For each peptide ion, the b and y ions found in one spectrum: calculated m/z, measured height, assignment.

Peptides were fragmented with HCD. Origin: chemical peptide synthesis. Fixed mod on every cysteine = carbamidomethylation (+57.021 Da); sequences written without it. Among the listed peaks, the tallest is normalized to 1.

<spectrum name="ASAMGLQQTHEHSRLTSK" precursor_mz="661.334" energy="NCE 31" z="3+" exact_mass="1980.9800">
<mz_values>147.113 159.076 230.114 234.145 335.193 361.154 414.738 418.175 448.277 479.259 513.245 531.260 547.789 598.313 604.378 662.342 691.410 726.371 782.913 811.424 828.469 876.944 912.463 955.979 957.511 1094.570 1195.618 1323.676</mz_values>
<intensity_values>0.01 0.12 0.09 0.01 0.02 0.01 0.01 0.01 0.01 0.01 0.01 0.01 0.02 0.04 0.01 0.16 0.03 0.16 0.16 1.00 0.04 0.42 0.29 0.08 0.04 0.03 0.02 0.01</intensity_values>
<ann>"y1" "b2" "b3" "y2" "y3" "b4" "y7²⁺" "b5" "y4" "y8²⁺" "b10²⁺" "b6" "y9²⁺" "y10²⁺" "y5" "y11²⁺" "y6" "y12²⁺" "y13²⁺" "y14²⁺" "y7" "y15²⁺" "y16²⁺" "y17²⁺" "y8" "y9" "y10" "y11"</ann>
</spectrum>

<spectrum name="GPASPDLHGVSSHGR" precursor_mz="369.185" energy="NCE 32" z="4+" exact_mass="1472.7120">
<mz_values>155.081 175.119 185.103 226.119 228.619 232.140 272.135 279.476 313.151 317.170 321.670 350.180 369.199 387.863 388.190 410.203 416.874 418.710 456.231 466.235 475.252 532.765 543.263 581.292 624.808 642.332 699.353 836.412 949.496</mz_values>
<intensity_values>0.50 0.26 0.12 0.12 0.06 0.29 0.19 0.38 0.05 0.19 0.06 0.22 0.80 0.78 0.49 0.07 0.11 1.00 0.18 0.08 0.25 0.46 0.81 0.62 0.05 0.19 0.94 0.16 0.03</intensity_values>
<ann>"b2" "y1" "y3²⁺" "b3" "y4²⁺" "y2" "y5²⁺" "y8³⁺" "b4" "y9³⁺" "y6²⁺" "y7²⁺" "y3" "y11³⁺" "b8²⁺" "b5" "y12³⁺" "y8²⁺" "y4" "b10²⁺" "y9²⁺" "y10²⁺" "y5" "y11²⁺" "y12²⁺" "y6" "y7" "y8" "y9"</ann>
</spectrum>

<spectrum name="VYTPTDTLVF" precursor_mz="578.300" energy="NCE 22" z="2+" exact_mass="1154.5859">
<mz_values>166.086 263.139 265.155 364.187 778.362 792.414 891.446 893.461 990.514</mz_values>
<intensity_values>1.00 0.10 0.20 0.06 0.07 0.08 0.39 0.04 0.33</intensity_values>
<ann>"y1" "b2" "y2" "b3" "b7" "y7" "b8" "y8" "b9"</ann>
</spectrum>

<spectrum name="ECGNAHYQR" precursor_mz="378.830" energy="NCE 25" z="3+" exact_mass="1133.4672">
<mz_values>175.119 302.154 303.178 337.672 394.694 423.204 466.241 503.220 603.300 674.337</mz_values>
<intensity_values>0.05 0.13 0.03 0.18 0.13 1.00 0.15 0.13 0.06 0.02</intensity_values>
<ann>"y1" "y4²⁺" "y2" "y5²⁺" "y6²⁺" "y7²⁺" "y3" "y8²⁺" "y4" "y5"</ann>
</spectrum>